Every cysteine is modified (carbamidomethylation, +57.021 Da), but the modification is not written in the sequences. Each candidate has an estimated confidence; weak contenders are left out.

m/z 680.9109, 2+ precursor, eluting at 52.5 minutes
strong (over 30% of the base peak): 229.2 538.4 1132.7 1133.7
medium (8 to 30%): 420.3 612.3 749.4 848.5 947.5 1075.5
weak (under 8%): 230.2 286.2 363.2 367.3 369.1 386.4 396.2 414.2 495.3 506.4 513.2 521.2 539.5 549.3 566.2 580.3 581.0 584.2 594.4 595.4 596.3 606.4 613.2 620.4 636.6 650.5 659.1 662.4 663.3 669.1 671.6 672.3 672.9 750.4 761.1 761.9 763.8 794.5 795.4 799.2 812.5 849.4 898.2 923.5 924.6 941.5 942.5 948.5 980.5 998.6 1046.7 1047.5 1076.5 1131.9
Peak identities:
  229.2 y2
  363.2 y3
  420.3 y4
  549.3 y5
  662.4 y6
  749.4 y7
  848.5 y8
  947.5 y9
  1046.7 y10
  1133.7 y11
  414.2 b5
  612.3 b7
  812.5 b9
  941.5 b10
  998.6 b11
  1132.7 b12
  396.2 b5-H2O
  495.3 b6-H2O
  594.4 b7-H2O
  794.5 b9-H2O
  923.5 b10-H2O
  980.5 b11-H2O
  613.2 b7 M+1
  750.4 y7 M+1
  795.4 b9-H2O M+1
  849.4 y8 M+1
  924.6 b10-H2O M+1
  942.5 b10 M+1
  948.5 y9 M+1
  1047.5 y10 M+1
Candidate sequences:
  LGGSVVVSLEGK(+6)PL [near certain, 99%]
Modified residues: a heavy SILAC label on K12
Molecular formula: C55[13C]6H107N15O19
Error: +0.3 ppm
Cleavages seen: 10 of 13
Organism: Mus musculus
Precursor neutral mass: 1359.807 Da
Order not fixed by the main ion series: L1-G3, P13-L14

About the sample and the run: The origin of the sample is Mus musculus. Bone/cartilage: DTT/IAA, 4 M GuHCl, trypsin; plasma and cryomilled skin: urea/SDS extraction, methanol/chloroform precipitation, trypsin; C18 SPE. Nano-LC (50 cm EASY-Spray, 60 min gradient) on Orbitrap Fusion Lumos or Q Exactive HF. The digest was prepared with trypsin. Fragmentation was carried out by CID. The fragment scans are low resolution (about ±0.5 m/z).